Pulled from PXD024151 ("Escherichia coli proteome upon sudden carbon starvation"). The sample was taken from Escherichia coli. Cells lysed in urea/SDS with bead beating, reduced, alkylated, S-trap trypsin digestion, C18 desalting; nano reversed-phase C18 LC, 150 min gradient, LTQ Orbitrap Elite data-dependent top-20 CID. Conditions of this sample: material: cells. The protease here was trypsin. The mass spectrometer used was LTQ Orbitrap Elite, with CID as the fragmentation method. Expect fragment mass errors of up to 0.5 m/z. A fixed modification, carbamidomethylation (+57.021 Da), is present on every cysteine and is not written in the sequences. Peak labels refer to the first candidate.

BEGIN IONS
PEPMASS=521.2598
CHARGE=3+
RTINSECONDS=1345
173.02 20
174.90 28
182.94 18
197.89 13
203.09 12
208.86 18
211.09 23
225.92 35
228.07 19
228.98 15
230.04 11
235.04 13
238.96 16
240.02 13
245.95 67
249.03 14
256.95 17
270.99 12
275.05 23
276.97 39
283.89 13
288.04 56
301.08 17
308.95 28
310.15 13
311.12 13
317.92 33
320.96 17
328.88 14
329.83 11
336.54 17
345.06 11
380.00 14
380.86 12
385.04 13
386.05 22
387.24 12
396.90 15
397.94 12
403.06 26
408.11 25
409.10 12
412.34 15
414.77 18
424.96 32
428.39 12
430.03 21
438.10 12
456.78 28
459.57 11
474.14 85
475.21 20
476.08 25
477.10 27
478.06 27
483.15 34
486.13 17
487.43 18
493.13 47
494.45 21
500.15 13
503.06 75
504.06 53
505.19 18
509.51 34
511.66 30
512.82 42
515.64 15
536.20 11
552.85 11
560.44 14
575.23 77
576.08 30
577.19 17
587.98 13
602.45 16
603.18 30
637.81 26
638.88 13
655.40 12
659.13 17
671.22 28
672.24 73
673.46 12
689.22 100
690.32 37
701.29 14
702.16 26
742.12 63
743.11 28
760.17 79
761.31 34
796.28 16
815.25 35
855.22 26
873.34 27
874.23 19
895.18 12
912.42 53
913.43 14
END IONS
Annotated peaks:
- 275.05: y2 +KK
- 403.06: y3 +Q
- 474.14: y4 +A
- 575.23: y5 +T
- 689.22: y6 +N
- 637.81: y11^2
- 483.15: y13^3 +GD
- 173.02: b2 +DG
- 424.96: b4 +DH
- 659.13: b6 +YA
- 760.17: b7 +T
- 873.34: b8 +L
- 671.22: y6-18
- 288.04: b3 or y5^2
- 475.21: y4 iso1
- 576.08: y5 iso1
- 690.32: y6 iso1
- 761.31: b7 iso1
- 874.23: b8 iso1
Candidate: DGDHYATLNTAQKK (confidence 0.99)
Theoretical neutral mass: 1560.7532 Da
Mass error: +2.8 ppm
Intensity explained: 30%
Bonds covered: 11 of 13
Source protein: Oligopeptidase A (prlC, P27298)
Residues whose order the peaks leave open: Y5-A6